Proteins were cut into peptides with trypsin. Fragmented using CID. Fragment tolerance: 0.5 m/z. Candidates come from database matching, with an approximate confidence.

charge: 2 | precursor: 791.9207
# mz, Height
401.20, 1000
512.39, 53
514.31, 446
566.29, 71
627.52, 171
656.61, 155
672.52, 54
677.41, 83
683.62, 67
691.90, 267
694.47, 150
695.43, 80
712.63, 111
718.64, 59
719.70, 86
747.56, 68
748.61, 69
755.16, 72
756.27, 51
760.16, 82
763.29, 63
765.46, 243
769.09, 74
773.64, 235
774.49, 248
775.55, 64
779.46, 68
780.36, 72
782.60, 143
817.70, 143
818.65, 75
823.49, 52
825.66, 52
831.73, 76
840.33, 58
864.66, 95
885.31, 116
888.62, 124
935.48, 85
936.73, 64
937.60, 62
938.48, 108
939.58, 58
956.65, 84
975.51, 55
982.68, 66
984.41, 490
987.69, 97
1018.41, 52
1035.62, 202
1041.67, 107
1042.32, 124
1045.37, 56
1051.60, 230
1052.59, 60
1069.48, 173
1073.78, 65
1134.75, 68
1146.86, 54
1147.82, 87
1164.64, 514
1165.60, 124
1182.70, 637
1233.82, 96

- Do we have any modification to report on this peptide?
  Yes, namely oxidation on M6.

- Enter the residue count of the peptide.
  Peptide length = 13 residues.

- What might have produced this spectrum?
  {"SIFSIM(ox)NFLLPER": 0.99}

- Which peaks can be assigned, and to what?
  y3 at 401.20, y4 at 514.31, y5 at 627.52, b6-H2O at 677.41, y11^2+ at 691.90, y12^2+ at 748.61, y6 at 774.49, y6 isotope at 775.55, y7 at 888.62, b8-H2O at 938.48, b8 at 956.65, y8 at 1035.62, b9-H2O at 1051.60, b9 at 1069.48, b10-H2O at 1164.64, b10 at 1182.70